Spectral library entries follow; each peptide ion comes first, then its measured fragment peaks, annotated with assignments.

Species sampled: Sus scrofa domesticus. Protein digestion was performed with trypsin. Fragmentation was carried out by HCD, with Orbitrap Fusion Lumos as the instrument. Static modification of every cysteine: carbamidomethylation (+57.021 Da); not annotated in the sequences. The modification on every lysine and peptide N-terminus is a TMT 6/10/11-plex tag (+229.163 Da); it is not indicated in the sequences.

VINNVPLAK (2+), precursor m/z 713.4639
110.071,16
136.076,11
158.092,4
173.149,4
175.119,15
176.159,6
186.153,5
188.159,9
214.101,38
230.170,100 tag ion
230.176,7
242.095,10
248.180,12
301.243,20 a1
329.238,28 b1
343.254,6
345.197,7
358.228,6
376.275,31 y1
442.323,9 b2
447.312,16 y2
458.280,5
471.312,8
472.297,6
542.349,9
547.344,4
556.365,15 b3
571.365,6
642.413,12 a4
655.433,5
657.449,47 y4
670.408,43 b4
699.423,6
741.480,9 a5
756.515,6 y5
761.386,7
769.475,16 b5
884.501,9
1062.511,5
1268.712,5
Match confidence: firm, 99%

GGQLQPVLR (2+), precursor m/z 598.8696
110.071,19
136.076,30
158.092,11 y1-NH3
169.133,14
175.119,63 y1
176.160,8
188.159,13
197.128,14
230.170,100 tag ion
271.176,15 y2-NH3
293.182,8
357.211,8
357.727,8
359.214,11
376.276,35
414.269,8
416.196,15
444.277,14 a3
447.313,14
467.298,20 y4-NH3
472.272,65 b3
484.324,20 y4
496.273,18
536.304,16
546.309,14
557.362,17 a4
566.848,15
585.356,48 b4
602.382,12
611.372,8
659.393,18
663.335,8
685.420,17 a5
713.415,86 b5
725.415,15
909.536,12 b7
967.567,16
1021.577,10
1038.605,59
1041.615,20
Match confidence: firm, 99%

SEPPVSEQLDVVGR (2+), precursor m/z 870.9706
138.055,9
158.092,11 y1-NH3
169.133,11
175.119,30 y1
181.594,13
188.159,12
215.113,11 y2-NH3
230.170,100 tag ion
232.140,12 y2
255.145,12
282.144,8
289.207,28 a1
294.181,17 internal-PPV
300.155,11
317.202,41 b1
331.208,11 y3
345.140,11 internal-SEQ
376.276,9
381.213,23 internal-PPVS
418.250,58 a2
430.277,80 y4
446.245,66 b2
510.256,9 internal-PPVSE
543.298,27 b3
638.313,9 internal-PPVSEQ
711.423,9 a5
739.419,27 b5
769.371,8
786.445,15 y7
826.451,14 b6
866.424,33
955.493,14 b7
965.492,9
1002.520,21 y9
1101.588,10 y10
1198.639,21 y11
1295.693,64 y12
1311.662,11 b10
1582.804,8
1583.801,9
Match confidence: firm, 99%

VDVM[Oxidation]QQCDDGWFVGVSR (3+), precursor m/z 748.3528
120.081,15 immonium F
136.076,12
159.092,31 immonium W
175.119,34 y1
230.170,77 tag ion
245.124,14 y2-NH3
262.151,16 y2
273.212,12
301.207,11
322.203,11
329.239,12 b1
358.229,16
376.276,36
377.719,18
418.241,39 y4
433.235,9
444.266,87 b2
457.297,28
499.272,14
507.317,10
515.339,18 a3
517.309,24 y5
543.334,80 b3
608.364,17
626.371,22 b4-CH4SO
664.377,34 y6
672.440,52
690.369,38 b4
716.903,100
754.430,11 b5-CH4SO
761.366,22
818.387,17
907.477,35 y8
931.471,12
934.534,22
1022.503,13 y9
1137.531,12 y10
1274.672,11
1275.672,14
1297.560,9 y11
Match confidence: firm, 99%

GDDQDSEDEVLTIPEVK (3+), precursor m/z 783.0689
110.071,5
136.075,4
175.119,5
185.055,4
188.159,4
197.128,5
199.071,5 internal-SE-H2O
199.107,6 internal-PE-CO
217.081,7 internal-SE
227.066,5 internal-ED-H2O
227.102,9 internal-PE
230.170,43 tag ion
245.076,14 internal-ED
248.180,4
329.238,5
332.108,5 internal-DSE
351.223,5 y4^2+
376.276,35 y1
400.275,4
402.218,8 b2
475.344,27 y2
479.700,5
517.245,27 b3
537.215,5
604.386,15 y3
645.304,17 b4
658.387,9
684.396,16
701.439,100 y4
760.330,44 b5
814.523,5 y5
829.352,7 b6-H2O
847.363,16 b6
915.570,4 y6
958.394,5 b7-H2O
976.404,18 b7
1091.431,44 b8
1192.479,9 a9
1220.474,40 b9
1319.543,4 b10
Match confidence: firm, 99%